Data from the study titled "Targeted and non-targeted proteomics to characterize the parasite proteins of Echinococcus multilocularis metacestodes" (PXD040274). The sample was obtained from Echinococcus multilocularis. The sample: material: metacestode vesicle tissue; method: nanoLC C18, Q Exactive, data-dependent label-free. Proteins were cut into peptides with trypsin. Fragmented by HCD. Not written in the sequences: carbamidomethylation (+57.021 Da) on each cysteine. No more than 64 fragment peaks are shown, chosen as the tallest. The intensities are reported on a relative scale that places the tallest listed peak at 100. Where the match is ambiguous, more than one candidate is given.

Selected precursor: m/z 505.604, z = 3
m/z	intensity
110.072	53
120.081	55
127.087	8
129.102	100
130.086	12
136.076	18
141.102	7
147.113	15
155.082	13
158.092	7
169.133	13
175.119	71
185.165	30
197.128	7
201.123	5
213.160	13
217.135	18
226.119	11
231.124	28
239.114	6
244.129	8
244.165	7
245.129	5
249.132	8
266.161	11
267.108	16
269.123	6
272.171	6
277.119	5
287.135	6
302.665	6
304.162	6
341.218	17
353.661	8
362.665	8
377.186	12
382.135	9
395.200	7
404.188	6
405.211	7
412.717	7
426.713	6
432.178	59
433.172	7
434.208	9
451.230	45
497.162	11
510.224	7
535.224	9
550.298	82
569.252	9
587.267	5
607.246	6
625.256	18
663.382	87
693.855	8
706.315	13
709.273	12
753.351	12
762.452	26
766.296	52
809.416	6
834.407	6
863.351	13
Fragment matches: 175.12 y_1+ +R | 304.16 y_2+ +E | 451.23 y_3+ +F | 226.12 y_3++ | 550.30 y_4+ +V | 663.38 y_5+ +I | 762.45 y_6+ +V | 693.86 y_11++ | 266.16 b_2+ +KH | 395.20 b_3+ +E | 625.26 b_5+ +DD | 753.35 b_6+ +K | 426.71 b_7++ +V | 158.09 y_1-NH3+ | 287.14 y_2-NH3+ | 434.21 y_3-NH3+ | 249.13 b_2-NH3+ | 607.25 b_5-H2O+ | 834.41 b_7-H2O+ | 185.17 internal VI-CO | 213.16 internal VI | 239.11 internal HE-CO | 244.13 internal DK | 267.11 internal HE | 277.12 internal FE | 382.14 internal HED | 497.16 internal HEDD | 110.07 Imm-H | 120.08 Imm-F
Possible peptides:
1) KHEDDKVIVFER	secure
Molecular formula: C67H107N19O21 | Calculated monoisotopic mass: 1513.7889 Da | Intensity explained: 55% | Protein's organism: Echinococcus multilocularis | Precursor neutral mass: 1513.790 Da